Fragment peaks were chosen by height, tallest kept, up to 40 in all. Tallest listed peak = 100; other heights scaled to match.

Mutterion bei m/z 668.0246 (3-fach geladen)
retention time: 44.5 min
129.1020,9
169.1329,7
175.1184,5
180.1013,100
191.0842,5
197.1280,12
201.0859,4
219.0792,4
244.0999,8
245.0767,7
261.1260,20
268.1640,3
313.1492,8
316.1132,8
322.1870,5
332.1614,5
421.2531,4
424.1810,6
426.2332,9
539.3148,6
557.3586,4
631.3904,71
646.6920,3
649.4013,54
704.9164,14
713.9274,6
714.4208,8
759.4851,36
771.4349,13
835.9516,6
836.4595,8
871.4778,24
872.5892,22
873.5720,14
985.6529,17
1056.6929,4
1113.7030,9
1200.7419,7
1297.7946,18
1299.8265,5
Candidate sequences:
1) LM(+15.99)AEDEPSGALLKPLVFR: high, 99%
Chemical formula: C90H148N22O27S; Monoisotopic mass: 2001.0605 Da; Bond coverage: 14 of 17; Taxon: Homo sapiens; Precursor neutral mass: 2001.052 Da; Residues the ladder does not order: L1-M2, P14-L15
Ions assigned: [(631.3904, "y5"), (649.4013, "y12^2"), (759.4851, "y6"), (871.4778, "y16^2"), (261.1260, "b2"), (1297.7946, "y12"), (985.6529, "y8"), (704.9164, "y13-18^2"), (771.4349, "y14^2"), (197.1280, "b2-64"), (1113.7030, "y10"), (426.2332, "internal-PSGAL"), (836.4595, "y15^2 13C"), (316.1132, "internal-AED"), (313.1492, "internal-PSGA"), (1200.7419, "y11"), (245.0767, "internal-ED"), (835.9516, "y15^2"), (713.9274, "y13^2"), (539.3148, "internal-PSGALL"), (175.1184, "y1"), (332.1614, "b3"), (322.1870, "y2"), (191.0842, "internal-M(+15.99)A-28"), (1056.6929, "y9"), (201.0859, "internal-AE"), (219.0792, "internal-M(+15.99)A"), (421.2531, "y3"), (557.3586, "y10^2"), (268.1640, "b3-64"), (646.6920, "prec-64^3")]

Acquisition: In terms of species, the sample is from Homo sapiens. Fragmentation technique: HCD.